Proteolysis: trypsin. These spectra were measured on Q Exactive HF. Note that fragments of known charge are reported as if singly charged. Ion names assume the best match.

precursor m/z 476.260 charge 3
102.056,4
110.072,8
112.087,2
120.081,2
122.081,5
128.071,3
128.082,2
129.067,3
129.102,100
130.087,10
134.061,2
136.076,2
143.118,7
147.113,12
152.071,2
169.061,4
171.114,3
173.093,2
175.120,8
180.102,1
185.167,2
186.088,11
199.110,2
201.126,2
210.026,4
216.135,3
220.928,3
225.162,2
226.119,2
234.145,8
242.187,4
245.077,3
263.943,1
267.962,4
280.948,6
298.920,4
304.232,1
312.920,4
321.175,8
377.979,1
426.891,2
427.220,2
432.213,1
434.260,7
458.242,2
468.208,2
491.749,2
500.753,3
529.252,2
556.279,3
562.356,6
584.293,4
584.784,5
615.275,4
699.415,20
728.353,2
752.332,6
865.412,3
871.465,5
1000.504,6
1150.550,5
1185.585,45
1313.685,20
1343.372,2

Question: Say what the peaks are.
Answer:
ion	m/z
y1 +K	147.113
y2 +S	234.145
y3 +S	321.175
y4 +L	434.260
y5 +K	562.356
y6 +H	699.415
y8 +GD	871.465
y9 +E	1000.504
y9 2+	500.753
y11 +GQ	1185.585
y12 +K	1313.685
b2 +LK	242.187
b7	728.353
b8 +H	865.412
y1-H2O	129.102
y1-NH3	130.087
y2-H2O	216.135
y9-H2O 2+	491.749
y10-NH3 2+	556.279
y11-H2O 2+	584.293
y11-NH3 2+	584.784
b2-NH3	225.162
GQ internal	186.088
immonium E	102.056
immonium H	110.072

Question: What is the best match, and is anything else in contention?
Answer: LKGQEGDHKLSSK
How sure: secure, 99%

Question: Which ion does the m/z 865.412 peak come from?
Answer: At m/z 865.412 the ion is b8, which denotes the first 8 residues (LKGQEGDH), charge 1+.

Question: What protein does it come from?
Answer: 27S pre-rRNA (guanosine(2922)-2'-O)-methyltransferase (SPB1, P25582, Saccharomyces cerevisiae), residues 542 to 554.

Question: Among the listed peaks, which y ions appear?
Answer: y1, y2, y3, y4, y5, y6, y8, y9, y11 and y12.